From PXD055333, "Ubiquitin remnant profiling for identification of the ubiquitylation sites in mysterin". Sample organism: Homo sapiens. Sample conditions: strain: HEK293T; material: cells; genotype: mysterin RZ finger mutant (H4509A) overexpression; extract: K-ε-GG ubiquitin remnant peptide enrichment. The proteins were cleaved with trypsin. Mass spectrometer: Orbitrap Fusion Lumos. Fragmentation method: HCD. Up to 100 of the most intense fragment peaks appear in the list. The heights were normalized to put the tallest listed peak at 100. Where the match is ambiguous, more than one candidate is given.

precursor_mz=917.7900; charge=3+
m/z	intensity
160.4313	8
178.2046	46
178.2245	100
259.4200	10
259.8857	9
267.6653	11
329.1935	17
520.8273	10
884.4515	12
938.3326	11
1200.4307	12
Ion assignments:
m/z 329.1935: y3
m/z 884.4515: y8
Candidate: ELSHATIDSK(+114.04)TGDLGDINAEQLPGR, probability 60%